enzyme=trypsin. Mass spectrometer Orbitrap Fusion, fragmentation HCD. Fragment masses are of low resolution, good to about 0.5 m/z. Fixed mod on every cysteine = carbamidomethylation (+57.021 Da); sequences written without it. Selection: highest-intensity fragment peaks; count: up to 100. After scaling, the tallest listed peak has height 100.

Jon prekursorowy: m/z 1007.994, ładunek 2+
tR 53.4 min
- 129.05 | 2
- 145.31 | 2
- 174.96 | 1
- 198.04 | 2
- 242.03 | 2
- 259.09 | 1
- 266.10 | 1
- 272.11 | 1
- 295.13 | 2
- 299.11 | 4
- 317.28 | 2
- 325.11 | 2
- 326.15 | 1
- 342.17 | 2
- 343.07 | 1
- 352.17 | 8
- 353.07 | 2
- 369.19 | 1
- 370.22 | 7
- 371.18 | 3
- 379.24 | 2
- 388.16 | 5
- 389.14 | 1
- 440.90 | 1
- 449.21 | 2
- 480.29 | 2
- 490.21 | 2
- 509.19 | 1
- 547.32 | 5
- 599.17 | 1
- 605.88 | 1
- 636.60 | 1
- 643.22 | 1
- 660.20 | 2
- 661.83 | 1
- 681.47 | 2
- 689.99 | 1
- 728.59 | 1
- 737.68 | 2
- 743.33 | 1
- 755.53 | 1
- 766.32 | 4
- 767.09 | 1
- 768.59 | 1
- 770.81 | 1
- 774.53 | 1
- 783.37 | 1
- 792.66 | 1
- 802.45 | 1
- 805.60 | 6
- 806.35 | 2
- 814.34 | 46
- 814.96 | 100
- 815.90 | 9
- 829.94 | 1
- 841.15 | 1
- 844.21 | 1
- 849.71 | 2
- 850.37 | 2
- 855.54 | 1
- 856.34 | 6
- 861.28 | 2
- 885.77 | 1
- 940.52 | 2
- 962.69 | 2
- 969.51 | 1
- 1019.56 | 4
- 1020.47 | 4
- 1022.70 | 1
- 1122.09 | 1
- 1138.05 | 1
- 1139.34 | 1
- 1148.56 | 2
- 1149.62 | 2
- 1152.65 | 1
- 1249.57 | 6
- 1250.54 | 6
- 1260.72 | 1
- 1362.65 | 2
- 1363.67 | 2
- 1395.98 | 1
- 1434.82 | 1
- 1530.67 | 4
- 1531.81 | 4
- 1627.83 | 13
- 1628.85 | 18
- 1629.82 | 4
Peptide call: GSATAPPALTEGTSNLGPMSR, 0.99
Mods: none; Share of listed intensity explained: 34%; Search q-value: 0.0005
Fragment matches: 299.11 b4-H2O, 317.28 b4, 370.22 b5-H2O, 388.16 b5, 389.14 b5 13C, 547.32 y5, 660.20 y6, 766.32 b9, 805.60 y16-H2O(2+), 814.34 y16(2+), 861.28 y8, 1019.56 y10, 1249.57 y12, 1250.54 y12 13C, 1362.65 y13, 1363.67 y13 13C, 1530.67 y15, 1531.81 y15 13C, 1627.83 y16